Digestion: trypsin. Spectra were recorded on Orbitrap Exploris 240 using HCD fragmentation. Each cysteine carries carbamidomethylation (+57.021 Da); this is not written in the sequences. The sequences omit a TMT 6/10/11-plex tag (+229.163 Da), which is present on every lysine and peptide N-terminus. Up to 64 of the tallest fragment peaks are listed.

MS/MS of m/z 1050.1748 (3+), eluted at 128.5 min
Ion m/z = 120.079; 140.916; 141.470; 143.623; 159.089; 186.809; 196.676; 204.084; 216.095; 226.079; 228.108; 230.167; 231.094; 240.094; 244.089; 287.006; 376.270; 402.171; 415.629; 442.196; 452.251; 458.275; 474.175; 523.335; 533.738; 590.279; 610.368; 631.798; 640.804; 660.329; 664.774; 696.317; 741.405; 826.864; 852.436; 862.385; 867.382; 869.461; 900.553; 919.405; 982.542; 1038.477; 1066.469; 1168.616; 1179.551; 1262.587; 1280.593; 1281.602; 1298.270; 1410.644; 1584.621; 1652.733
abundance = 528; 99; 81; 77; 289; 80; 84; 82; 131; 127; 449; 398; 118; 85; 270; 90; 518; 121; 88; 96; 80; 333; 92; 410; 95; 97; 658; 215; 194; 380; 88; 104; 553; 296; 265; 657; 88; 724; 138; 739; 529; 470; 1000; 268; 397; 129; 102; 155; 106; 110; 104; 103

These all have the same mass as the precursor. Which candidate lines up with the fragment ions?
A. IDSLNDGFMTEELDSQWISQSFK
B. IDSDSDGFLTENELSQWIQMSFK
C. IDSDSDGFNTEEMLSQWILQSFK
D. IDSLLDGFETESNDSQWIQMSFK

IDSDSDGFLTENELSQWIQMSFK, listed as B. Ion types: b and y; matched: 4 for A, 14 for B, 10 for C and 8 for D.

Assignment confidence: confident
Explained peaks: 120.079 is immonium F, 159.089 is immonium W, 216.095 is int SQ, 226.079 is int EN-H2O, 230.167 is tag ion, 231.094 is int TE, 244.089 is int EN, 376.270 is y1, 402.171 is int SQW, 458.275 is b2, 474.175 is int TENE, 523.335 is y2, 610.368 is y3, 660.329 is b4, 741.405 is y4, 852.436 is y5-NH3, 862.385 is b6, 869.461 is y5, 919.405 is b7, 982.542 is y6, 1038.477 is a8, 1066.469 is b8, 1168.616 is y7, 1179.551 is b9, 1262.587 is b10-H2O, 1280.593 is b10, 1281.602 is b10 13C, 1652.733 is b13